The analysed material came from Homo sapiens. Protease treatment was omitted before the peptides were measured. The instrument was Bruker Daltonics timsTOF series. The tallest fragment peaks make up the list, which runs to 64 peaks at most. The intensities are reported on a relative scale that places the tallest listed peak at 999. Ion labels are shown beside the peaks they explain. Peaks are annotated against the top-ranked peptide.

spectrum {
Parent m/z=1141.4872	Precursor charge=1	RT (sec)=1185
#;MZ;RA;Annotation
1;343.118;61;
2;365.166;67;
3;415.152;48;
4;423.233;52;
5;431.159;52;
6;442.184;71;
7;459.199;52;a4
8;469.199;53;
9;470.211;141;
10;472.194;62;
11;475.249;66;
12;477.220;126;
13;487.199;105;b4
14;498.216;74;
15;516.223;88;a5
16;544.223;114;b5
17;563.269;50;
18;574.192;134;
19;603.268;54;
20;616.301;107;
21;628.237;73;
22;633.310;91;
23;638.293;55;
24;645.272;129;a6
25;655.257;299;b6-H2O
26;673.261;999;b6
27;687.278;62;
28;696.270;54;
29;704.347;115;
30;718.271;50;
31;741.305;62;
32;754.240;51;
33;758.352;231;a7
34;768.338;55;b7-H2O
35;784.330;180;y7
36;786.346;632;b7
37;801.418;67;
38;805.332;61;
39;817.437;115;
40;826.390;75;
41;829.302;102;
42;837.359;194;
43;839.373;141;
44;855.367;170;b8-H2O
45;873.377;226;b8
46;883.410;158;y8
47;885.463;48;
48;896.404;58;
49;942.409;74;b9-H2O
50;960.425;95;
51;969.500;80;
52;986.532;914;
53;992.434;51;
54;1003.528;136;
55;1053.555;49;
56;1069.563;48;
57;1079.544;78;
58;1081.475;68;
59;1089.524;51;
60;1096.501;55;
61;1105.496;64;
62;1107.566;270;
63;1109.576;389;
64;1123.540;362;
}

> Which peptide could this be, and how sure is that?
EEVEGEISSY, very strong

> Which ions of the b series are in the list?
b4, b5, b6, b7 and b8.

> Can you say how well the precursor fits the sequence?
Computed m/z 1141.4895, giving -2.1 ppm error.

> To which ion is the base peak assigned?
m/z 673.261 corresponds to b6, i.e. the first 6 residues (EEVEGE), charge 1+.